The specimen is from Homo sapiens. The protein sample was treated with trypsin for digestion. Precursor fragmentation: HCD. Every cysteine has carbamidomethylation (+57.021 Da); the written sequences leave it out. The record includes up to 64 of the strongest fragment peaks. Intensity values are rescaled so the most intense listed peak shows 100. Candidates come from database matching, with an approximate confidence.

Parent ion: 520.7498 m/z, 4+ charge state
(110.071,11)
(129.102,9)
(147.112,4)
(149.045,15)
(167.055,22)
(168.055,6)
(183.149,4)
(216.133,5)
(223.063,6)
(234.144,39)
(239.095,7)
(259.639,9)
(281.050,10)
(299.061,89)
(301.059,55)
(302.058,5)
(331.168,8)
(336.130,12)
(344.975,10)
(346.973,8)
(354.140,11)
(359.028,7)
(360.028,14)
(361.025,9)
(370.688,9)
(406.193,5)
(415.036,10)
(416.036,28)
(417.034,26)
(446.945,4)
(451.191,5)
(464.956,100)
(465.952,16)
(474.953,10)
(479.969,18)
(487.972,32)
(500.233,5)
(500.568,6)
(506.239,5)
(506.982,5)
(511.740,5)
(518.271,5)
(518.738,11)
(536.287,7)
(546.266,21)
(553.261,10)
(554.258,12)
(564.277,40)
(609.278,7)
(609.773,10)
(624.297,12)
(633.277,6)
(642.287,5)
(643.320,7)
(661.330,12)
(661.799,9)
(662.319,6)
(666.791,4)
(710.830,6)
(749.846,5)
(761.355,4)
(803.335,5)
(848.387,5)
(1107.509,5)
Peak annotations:
110.071: imm. H
129.102: y1-H2O
147.112: y1
216.133: y2-H2O
234.144: y2
331.168: b6++
336.130: b3-H2O
354.140: b3
370.688: b7-H2O++
406.193: y4
451.191: b4
506.239: y15+++
518.738: y10++
546.266: b5-H2O
553.261: y5
554.258: y11++
564.277: b5
609.278: y12-H2O++
609.773: y12-NH3++
624.297: y6
643.320: b6-H2O
661.330: b6
661.799: y13++
749.846: y15-H2O++
761.355: y7
848.387: y8
1107.509: y11
Peptide call: ESHPLPPSQASTSHAFGDSK
Estimated confidence: 0.99
Other candidates: none
PTMs: none
Elemental formula: C89H134N26O32
Precursor error: +2.1 ppm
Bonds covered: 14 of 19
Source protein: Lebercilin-like protein (LCA5L, O95447)
Location: 630-649
Taxon: Homo sapiens
Neutral mass: 2078.970 Da
Order not shown by the fragments: E1-H3, S8-Q9, S11-T12, G17-D18